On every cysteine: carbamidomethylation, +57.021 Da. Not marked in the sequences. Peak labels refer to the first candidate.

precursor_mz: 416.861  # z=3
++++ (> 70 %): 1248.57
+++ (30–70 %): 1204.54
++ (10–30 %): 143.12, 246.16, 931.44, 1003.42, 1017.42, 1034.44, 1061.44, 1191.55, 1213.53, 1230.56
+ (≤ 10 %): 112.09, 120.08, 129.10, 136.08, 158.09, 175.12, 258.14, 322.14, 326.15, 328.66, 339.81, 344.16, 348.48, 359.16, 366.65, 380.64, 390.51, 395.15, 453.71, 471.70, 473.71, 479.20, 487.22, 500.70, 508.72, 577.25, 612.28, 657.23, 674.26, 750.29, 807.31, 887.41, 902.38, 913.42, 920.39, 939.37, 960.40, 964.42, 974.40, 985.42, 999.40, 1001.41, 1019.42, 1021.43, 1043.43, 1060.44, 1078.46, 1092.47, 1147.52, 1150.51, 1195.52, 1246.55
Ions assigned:
| m/z | ion |
|---|---|
| 175.12 | y1 +R |
| 246.16 | y2 +A |
| 750.29 | y6 |
| 964.42 | y8 +LT |
| 322.14 | y8+++ |
| 1078.46 | y9 +N |
| 1191.55 | y10 +L |
| 1003.42 | b9 |
| 158.09 | y1-NH3 |
| 366.65 | y6-H2O++ |
| 473.71 | y8-H2O++ |
| 1061.44 | y9-NH3 |
| 985.42 | b9-H2O |
| 143.12 | a2 |
| 1248.57 | p |
| 112.09 | immonium R-NH3 |
| 120.08 | immonium F |
Ranked matches: {"GLNLTFFGDAR + a calcium ion in place of two protons (+37.947 Da) (site open)": 0.90}
Protein: Ornithine carbamoyltransferase (argI, A0A0B7GUI7) | Protein positions: 155-165 | Precursor neutral mass: 1247.561 Da

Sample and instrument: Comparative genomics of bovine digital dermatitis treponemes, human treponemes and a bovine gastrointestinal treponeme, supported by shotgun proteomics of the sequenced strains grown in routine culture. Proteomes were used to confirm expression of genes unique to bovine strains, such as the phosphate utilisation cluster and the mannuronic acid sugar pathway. Sample conditions: organism: Treponema phagedenis; material: cell pellet. Proteins were proteolysed with trypsin. Mass spectrometer: Q Exactive.